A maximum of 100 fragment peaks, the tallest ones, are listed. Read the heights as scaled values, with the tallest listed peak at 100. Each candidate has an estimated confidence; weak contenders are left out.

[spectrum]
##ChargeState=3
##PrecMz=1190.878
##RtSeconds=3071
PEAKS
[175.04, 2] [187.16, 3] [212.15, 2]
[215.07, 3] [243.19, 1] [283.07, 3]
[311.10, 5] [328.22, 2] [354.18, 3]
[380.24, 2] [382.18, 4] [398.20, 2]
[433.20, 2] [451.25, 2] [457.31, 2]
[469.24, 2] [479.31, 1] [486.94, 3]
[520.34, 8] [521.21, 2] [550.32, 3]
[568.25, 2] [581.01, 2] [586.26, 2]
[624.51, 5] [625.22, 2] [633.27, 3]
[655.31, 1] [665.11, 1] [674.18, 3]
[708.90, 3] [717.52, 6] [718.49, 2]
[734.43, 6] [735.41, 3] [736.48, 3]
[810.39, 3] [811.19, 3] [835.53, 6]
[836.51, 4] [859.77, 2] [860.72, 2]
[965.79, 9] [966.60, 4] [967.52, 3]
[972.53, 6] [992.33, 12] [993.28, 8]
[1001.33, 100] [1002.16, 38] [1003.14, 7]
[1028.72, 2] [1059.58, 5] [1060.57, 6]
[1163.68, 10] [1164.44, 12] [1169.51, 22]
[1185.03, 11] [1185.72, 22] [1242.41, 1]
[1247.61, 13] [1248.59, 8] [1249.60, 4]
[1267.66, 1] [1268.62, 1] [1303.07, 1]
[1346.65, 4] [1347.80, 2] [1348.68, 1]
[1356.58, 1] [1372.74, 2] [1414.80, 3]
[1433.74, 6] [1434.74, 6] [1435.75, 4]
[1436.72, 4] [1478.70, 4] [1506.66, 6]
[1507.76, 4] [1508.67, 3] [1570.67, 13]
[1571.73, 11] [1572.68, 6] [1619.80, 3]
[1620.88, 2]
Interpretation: TLLEGEESRM[+15.9949]SGEC[+31.9898]APNVSVSVSTSHTTISGGGSR
Match confidence: 0.85
Alternative assignments: something else 0.15
Modifications: oxidation on M10 and dioxidation on C14
Molecular formula: C141H236N44O60S2
Theoretical neutral mass: 3569.6210 Da
Intensity explained: 52%
Neutral mass: 3569.612 Da
Order not fixed by the main ion series: T1-L2, G5-C14, P16-V18, S19-V20, S30-S34
Fragment annotation: 175.04 [y1], 187.16 [a2], 215.07 [b2], 328.22 [b3], 457.31 [b4], 486.94 [y10^2+], 520.34 [y6], 521.21 [y6 iso1], 581.01 [y12^2+], 624.51 [y13^2+], 633.27 [y7], 734.43 [y8], 735.41 [y8 iso1], 810.39 [y17^2+], 835.53 [y9], 836.51 [y9 iso1], 965.79 [y20^2+], 972.53 [y10], 992.33 [y21-18^2+], 1001.33 [y21^2+], 1059.58 [y11], 1185.03 [parent-18^3+], 1247.61 [y13], 1248.59 [y13 iso1], 1346.65 [y14], 1347.80 [y14 iso1], 1433.74 [y15], 1434.74 [y15 iso1], 1570.67 [b14], 1571.73 [b14 iso1], 1619.80 [y17], 1620.88 [y17 iso1]

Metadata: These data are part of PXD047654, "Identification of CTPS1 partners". organism=Homo sapiens. Recorded for this sample: strain: HEK293T; material: cells; extract: GFP-Trap immunoprecipitate, on-bead tryptic digest. The peptides come from proteins digested with trypsin. The mass spectrometer used was Orbitrap Fusion, with HCD as the fragmentation method. Low-resolution MS/MS; allow 0.5 m/z on fragment masses.